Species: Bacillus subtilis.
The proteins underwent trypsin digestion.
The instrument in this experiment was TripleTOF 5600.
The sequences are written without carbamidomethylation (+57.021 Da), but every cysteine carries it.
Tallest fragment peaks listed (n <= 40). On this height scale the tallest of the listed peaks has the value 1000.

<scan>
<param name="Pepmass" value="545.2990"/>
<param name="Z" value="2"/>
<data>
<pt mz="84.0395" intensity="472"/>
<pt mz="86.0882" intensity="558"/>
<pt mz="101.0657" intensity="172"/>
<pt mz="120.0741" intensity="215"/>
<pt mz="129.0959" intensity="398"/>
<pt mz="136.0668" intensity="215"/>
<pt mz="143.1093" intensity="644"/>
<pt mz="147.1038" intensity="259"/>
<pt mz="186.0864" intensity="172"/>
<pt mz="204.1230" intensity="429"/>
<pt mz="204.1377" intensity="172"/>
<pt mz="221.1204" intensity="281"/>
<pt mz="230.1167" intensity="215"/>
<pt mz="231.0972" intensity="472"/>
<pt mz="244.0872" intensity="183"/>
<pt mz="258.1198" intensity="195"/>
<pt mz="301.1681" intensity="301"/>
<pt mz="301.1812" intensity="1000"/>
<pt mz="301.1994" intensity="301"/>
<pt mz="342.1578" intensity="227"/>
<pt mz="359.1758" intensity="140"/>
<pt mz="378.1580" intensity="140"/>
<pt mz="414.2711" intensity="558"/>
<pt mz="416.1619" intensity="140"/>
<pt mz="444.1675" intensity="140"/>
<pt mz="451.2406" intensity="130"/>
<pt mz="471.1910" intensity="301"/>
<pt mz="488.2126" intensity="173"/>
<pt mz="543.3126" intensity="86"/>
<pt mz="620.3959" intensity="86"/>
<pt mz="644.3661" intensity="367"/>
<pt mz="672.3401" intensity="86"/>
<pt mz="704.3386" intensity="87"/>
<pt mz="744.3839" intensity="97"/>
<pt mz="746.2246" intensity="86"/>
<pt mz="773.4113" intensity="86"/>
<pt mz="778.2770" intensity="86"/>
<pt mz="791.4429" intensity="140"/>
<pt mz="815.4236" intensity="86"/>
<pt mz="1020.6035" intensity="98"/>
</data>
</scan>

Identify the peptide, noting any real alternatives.
* GLQFTELPGK	near certain, 99%

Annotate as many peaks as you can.
204.1377	y2
301.1812	y3
414.2711	y4
451.2406	y8-H2O^2
543.3126	y5
644.3661	y6
773.4113	y7-H2O
791.4429	y7

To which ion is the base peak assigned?
The peak at m/z 301.1812 is y3: the last 3 residues (PGK), charge 1+.